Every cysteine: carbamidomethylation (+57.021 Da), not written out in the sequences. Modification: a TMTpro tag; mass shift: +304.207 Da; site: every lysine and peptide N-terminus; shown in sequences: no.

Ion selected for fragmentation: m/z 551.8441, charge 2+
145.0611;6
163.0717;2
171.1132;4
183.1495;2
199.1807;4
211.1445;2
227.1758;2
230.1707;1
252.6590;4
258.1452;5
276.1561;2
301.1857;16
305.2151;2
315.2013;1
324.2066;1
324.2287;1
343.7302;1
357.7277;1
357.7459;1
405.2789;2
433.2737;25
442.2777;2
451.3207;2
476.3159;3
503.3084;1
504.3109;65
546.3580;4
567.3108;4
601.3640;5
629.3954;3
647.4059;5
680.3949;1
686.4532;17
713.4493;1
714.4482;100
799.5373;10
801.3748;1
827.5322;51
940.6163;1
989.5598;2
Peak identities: y2+ +GS = 163.0717 | y3+ +I = 276.1561 | b1+ +Q = 433.2737 | b2+ +A = 504.3109 | b3+ +P = 601.3640 | b4+ +L = 714.4482 | b5+ +L = 827.5322 | b6+ +I = 940.6163 | y2-H2O+ = 145.0611 | y3-H2O+ = 258.1452 | a1+ = 405.2789 | a2+ = 476.3159 | a4+ = 686.4532 | a5+ = 799.5373 | int IG = 171.1132 | int PL-CO = 183.1495 | int LL-CO = 199.1807 | int PL = 211.1445 | int LL = 227.1758 | int PLL = 324.2287 | intact tag = 305.2151
Call: QAPLLIGS
How sure: very strong, 99%
Alternatives: none
Intensity explained: 85% | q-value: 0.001 | Species: Mus musculus | Observed mass: 1101.674 Da | Termini: one end was not made by the enzyme | Order taken from the database: G7-S8

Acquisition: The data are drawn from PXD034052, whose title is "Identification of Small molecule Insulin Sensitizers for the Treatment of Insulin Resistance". Organism of origin: Mus musculus. Reduction, alkylation, SP3 cleanup, trypsin/Lys-C digestion, TMTpro-16plex labelling, pooling, basic pH reverse-phase fractionation (24 fractions, 12 analysed), stage-tip desalting, LC-MS/MS on Orbitrap Eclipse. Conditions of this sample: multiplex: pooled TMTpro-16plex channels of mixed experimental conditions. enzyme=trypsin. How were the spectra acquired? On Orbitrap Eclipse, using HCD.